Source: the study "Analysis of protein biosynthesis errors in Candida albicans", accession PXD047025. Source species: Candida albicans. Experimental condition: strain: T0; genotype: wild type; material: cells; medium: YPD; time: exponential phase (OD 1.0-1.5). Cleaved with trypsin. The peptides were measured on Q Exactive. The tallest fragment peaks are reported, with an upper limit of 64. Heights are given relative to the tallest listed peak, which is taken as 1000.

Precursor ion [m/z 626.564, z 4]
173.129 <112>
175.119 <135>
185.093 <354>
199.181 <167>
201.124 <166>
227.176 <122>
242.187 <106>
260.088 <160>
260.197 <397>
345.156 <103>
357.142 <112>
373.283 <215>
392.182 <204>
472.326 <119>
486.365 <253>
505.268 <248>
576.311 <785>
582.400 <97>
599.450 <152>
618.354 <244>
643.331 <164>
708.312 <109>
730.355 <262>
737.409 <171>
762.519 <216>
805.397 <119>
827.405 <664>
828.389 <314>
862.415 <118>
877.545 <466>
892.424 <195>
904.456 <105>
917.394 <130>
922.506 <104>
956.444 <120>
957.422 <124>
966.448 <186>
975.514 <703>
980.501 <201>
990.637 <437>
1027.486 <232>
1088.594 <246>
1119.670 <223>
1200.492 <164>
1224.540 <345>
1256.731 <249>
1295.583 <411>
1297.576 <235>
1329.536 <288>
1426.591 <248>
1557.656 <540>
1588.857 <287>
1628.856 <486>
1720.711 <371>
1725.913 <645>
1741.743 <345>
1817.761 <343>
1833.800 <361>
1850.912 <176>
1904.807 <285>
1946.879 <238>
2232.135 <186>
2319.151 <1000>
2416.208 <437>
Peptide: SPSGDESSKWGEHEIDYILILK [0.99]
Modified residues: none
Elemental formula: C112H171N27O38
Theoretical neutral mass: 2502.2278 Da
Intensity explained: 38%
Bond coverage: 14 of 21
Protein match: Isopentenyl-diphosphate delta-isomerase (IDI1, A0A1D8PLI2)
Organism: Candida albicans
Stretches of unproven order: G4-S7, S8-K9, W10-E12, L21-K22
Labelled peaks:
  2319.15 y20
  1628.86 y13
  877.55 y7
  2416.21 y21
  990.64 y8
  260.20 y2
  185.09 b2
  1741.74 b16
  1904.81 b17
  486.37 y4
  1256.73 y10
  505.27 internal IDYI
  1119.67 y9
  762.52 y6
  373.28 y3
  392.18 internal IDY
  2232.14 y19
  260.09 internal SGD
  599.45 y5
  357.14 internal PSGD
  242.19 y2-H2O
  922.51 y15++